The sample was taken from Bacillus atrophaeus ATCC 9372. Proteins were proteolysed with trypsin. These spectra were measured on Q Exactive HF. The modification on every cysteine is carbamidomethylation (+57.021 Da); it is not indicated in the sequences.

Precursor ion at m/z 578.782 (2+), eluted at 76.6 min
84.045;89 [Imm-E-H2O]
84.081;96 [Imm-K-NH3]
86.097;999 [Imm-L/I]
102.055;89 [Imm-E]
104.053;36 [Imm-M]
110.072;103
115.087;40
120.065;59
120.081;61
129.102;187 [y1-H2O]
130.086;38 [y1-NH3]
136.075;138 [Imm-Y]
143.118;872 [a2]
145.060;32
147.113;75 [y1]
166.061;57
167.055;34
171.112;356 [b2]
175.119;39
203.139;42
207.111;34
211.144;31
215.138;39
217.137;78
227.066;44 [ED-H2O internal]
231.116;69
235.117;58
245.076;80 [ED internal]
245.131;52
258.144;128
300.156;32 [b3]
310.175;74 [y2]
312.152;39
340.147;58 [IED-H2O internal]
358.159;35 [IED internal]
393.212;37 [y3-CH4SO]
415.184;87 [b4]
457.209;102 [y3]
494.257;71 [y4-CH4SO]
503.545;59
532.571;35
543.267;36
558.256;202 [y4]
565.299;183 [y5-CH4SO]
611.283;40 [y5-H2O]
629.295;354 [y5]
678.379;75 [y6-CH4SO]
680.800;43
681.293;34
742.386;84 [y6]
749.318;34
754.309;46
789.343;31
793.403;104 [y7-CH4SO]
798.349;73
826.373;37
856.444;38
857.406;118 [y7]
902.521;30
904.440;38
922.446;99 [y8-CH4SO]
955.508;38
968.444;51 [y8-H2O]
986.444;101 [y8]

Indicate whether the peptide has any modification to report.
Yes. Modification list: oxidation on M8.

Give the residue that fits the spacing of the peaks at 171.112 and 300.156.
Peak-to-peak difference 129.044; matches glutamate (E), residue mass 129.043.

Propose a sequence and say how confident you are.
GIEDIATM[Oxidation]YK
Probability correct: 99%
Lower-ranked matches: none

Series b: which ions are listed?
b2, b3 and b4.

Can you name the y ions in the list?
y1, y2, y3, y4, y5, y6, y7 and y8.

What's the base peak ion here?
Peak at m/z 86.097, assigned Imm-L/I: the immonium ion of leucine or isoleucine.

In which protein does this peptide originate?
Catabolite control protein A (BATR1942_12680, A0ABM5M003), residues 82 to 91.